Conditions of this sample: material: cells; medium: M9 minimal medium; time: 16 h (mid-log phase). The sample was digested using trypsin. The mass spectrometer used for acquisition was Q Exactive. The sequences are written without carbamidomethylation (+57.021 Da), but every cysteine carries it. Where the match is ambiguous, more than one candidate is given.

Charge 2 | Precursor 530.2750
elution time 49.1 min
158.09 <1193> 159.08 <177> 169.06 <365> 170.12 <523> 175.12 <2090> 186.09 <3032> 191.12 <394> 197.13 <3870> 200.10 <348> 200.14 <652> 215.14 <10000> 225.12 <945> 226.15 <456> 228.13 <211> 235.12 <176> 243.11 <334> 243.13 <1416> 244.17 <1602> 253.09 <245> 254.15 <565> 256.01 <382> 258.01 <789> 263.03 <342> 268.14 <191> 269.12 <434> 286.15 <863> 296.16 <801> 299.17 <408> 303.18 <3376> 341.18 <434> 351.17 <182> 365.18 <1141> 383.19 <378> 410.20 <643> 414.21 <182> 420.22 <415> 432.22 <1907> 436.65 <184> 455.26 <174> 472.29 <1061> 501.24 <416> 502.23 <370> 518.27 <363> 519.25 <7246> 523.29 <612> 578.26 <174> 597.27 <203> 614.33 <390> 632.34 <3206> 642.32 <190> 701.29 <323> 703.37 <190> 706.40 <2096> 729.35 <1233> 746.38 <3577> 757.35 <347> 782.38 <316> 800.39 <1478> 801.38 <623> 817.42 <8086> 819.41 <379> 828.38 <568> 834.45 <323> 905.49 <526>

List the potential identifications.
{"EIANLSEQR": "99%"}

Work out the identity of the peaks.
215.14 = a(2)+ | 817.42 = y(7)+ | 519.25 = y(4)+ | 746.38 = y(6)+ | 303.18 = y(2)+ | 632.34 = y(5)+ | 175.12 = y(1)+ | 432.22 = y(3)+ | 800.39 = y(7)-NH3+ | 243.13 = b(2)+ | 729.35 = y(6)-NH3+ | 158.09 = y(1)-NH3+ | 365.18 = y(6)-NH3++ | 225.12 = b(2)-H2O+ | 286.15 = y(2)-NH3+ | 296.16 = b(3)-H2O+ | 200.14 = internal NL-CO | 410.20 = b(4)-H2O+ | 523.29 = b(5)-H2O+ | 501.24 = y(4)-H2O+ | 299.17 = internal IAN | 614.33 = y(5)-H2O+ | 502.23 = y(4)-NH3+ | 228.13 = internal NL | 414.21 = y(3)-H2O+
Apparently also in the isolation window: NAGAASDVAQPHPSIR/3 at m/z 530.94, with 186.09 = b(2)+ | 243.11 = b(3)+ | 472.29 = y(4)+ | 706.40 = y(6)+ | 757.35 = b(9)+ | 905.49 = y(8)+